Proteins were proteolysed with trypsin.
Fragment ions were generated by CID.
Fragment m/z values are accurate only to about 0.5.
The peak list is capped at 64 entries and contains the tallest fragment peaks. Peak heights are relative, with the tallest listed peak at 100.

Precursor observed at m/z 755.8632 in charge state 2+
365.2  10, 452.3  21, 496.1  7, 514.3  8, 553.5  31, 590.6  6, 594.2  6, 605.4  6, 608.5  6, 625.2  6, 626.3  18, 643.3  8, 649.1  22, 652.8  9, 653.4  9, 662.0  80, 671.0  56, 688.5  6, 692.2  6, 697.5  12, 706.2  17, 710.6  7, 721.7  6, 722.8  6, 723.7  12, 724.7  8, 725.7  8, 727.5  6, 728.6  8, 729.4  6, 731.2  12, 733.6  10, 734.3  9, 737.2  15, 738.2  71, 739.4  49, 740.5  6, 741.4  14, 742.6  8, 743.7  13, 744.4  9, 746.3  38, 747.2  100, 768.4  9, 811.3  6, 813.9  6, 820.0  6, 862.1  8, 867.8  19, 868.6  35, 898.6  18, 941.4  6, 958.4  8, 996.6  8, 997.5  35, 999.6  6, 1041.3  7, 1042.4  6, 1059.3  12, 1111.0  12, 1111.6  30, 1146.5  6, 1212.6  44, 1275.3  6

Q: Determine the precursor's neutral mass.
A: 1509.712 Da, found by subtracting 1.00728 from the m/z and multiplying the difference by 2.

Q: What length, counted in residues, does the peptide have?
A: 13 residues long.

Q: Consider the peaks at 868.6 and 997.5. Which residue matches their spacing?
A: That is a gap of 128.9, so it matches glutamate (E) (residue mass 129.0).

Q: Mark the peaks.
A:
y(3)	365.2
y(4)	452.3
b(5)-H2O	496.1
b(5)	514.3
y(5)	553.5
b(6)-H2O	625.2
b(6)-NH3	626.3
b(6)	643.3
y(11)-H2O^2	662.0
y(11)^2	671.0
y(12)-H2O^2	697.5
y(12)^2	706.2
a(7)	744.4
p-H2O^2	747.2
y(7)	868.6
b(8)-NH3	941.4
b(8)	958.4
y(8)	997.5
b(9)	1059.3
y(9)	1111.6
b(10)	1146.5
y(10)	1212.6

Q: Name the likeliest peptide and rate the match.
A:
* VAQTNEEWTSFAK, confident, 99%